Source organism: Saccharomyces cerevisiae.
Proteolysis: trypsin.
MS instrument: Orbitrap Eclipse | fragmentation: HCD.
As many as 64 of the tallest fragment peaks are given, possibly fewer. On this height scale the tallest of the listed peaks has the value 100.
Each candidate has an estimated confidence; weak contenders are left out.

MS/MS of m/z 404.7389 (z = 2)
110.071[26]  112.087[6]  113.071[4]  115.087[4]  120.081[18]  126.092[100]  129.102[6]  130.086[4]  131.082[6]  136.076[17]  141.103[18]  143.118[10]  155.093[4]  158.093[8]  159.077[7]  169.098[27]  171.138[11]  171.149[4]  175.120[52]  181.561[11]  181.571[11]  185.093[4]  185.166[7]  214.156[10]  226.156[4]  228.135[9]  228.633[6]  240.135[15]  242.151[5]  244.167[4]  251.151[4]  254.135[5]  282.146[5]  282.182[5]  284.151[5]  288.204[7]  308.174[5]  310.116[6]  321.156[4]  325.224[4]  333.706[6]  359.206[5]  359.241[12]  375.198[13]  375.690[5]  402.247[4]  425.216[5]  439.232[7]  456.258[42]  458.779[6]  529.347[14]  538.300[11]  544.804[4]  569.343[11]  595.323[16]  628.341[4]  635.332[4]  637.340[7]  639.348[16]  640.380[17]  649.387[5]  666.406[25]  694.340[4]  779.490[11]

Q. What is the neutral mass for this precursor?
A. Subtract 1.00728 from the m/z and multiply the result by 2: 807.463 Da.

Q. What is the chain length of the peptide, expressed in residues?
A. The peptide has 8 residues.

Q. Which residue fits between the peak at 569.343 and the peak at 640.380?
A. The match is alanine (A): gap 71.037, residue mass 71.037.

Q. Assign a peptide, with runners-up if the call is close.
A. APALPPSR - firm, 98%

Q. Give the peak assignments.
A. {"175.120": "y1+", "456.258": "y4+", "169.098": "b2+", "141.103": "a2+", "640.380": "y6+", "240.135": "b3+", "569.343": "y5+", "158.093": "y1-NH3+", "439.232": "y4-NH3+", "228.633": "y4++", "112.087": "immonium R-NH3", "282.146": "int(PPS)", "282.182": "int(PAL)", "359.206": "y3+"}